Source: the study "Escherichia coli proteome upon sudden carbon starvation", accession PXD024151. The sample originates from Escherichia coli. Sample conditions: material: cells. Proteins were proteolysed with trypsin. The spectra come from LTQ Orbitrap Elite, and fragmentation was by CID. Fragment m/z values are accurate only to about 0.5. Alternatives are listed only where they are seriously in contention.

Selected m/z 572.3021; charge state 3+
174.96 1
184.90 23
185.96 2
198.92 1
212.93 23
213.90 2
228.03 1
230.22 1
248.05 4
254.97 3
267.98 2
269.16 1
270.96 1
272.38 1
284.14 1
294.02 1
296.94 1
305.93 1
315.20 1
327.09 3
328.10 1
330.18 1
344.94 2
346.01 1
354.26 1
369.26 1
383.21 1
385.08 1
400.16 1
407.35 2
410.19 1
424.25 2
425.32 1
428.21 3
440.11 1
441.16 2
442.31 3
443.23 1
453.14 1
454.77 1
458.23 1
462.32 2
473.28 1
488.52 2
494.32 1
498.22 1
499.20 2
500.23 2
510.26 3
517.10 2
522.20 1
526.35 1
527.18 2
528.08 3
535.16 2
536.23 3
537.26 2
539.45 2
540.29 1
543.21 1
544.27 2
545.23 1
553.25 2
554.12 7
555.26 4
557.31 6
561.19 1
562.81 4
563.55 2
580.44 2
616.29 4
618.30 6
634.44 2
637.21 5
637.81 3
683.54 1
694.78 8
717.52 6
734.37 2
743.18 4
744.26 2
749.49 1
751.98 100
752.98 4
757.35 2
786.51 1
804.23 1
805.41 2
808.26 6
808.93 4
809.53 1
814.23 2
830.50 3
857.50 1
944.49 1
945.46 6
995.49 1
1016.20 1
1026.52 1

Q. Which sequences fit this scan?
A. VLNDDPTLNVKEETK - 99%

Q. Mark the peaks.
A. 184.90 [a2], 212.93 [b2], 248.05 [y2], 327.09 [b3], 442.31 [b4], 557.31 [b5], 616.29 [y5-H2O], 694.78 [y12^2], 751.98 [y13^2], 808.26 [y14^2]

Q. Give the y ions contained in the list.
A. y2, y12, y13 and y14.

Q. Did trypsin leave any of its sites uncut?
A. Yes, 1; the enzyme did not cut after K11.